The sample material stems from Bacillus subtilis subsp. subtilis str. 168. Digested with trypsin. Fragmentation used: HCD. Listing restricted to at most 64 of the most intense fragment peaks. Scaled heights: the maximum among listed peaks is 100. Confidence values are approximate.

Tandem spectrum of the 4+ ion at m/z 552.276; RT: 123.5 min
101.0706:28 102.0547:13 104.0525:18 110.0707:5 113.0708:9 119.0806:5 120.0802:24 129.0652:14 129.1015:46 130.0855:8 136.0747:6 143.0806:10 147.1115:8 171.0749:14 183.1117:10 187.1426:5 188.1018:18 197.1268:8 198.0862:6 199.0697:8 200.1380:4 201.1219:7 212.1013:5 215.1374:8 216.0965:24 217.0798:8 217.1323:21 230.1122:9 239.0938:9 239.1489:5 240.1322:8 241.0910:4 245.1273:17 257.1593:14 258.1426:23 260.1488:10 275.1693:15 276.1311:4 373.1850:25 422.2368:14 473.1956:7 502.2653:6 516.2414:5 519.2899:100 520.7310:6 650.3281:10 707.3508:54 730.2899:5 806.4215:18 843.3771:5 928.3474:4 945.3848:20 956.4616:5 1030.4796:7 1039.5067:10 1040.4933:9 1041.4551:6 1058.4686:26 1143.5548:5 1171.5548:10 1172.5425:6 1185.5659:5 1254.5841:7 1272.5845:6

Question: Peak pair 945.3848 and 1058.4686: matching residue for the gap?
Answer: With a residue mass of 113.0841, leucine or isoleucine (L/I) matches the gap of 113.0838.

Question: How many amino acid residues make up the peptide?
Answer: Residue count: 19.

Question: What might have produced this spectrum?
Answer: NTDEEARELLTQVGMPFQK
Estimated confidence: high, 99%

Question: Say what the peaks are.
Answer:
- 101.0706: imm. Q
- 102.0547: imm. E
- 104.0525: imm. M
- 120.0802: imm. F
- 129.1015: y1-H2O
- 130.0855: y1-NH3
- 147.1115: y1
- 187.1426: int. LT-CO
- 188.1018: a2
- 197.1268: int. LT-H2O
- 198.0862: b2-H2O
- 199.0697: b2-NH3
- 212.1013: int. TQ-H2O
- 215.1374: int. LT
- 216.0965: b2
- 217.0798: int. TD
- 217.1323: int. PF-CO
- 230.1122: int. TQ
- 245.1273: int. PF
- 257.1593: y2-H2O
- 258.1426: y2-NH3
- 260.1488: y4(2+)
- 275.1693: y2
- 276.1311: int. FQ
- 373.1850: int. PFQ
- 422.2368: y3
- 473.1956: b8(2+)
- 502.2653: y4-NH3
- 519.2899: y4
- 520.7310: b9-H2O(2+)
- 650.3281: y5
- 707.3508: y6
- 806.4215: y7
- 945.3848: b8
- 1030.4796: b18(2+)
- 1058.4686: b9
- 1143.5548: a10
- 1171.5548: b10
- 1254.5841: b11-H2O

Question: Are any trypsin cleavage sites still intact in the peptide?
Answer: After R7; 1 in total.

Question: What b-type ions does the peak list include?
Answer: b2, b8, b9, b10 and b18.

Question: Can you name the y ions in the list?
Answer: y1, y2, y3, y4, y5, y6 and y7.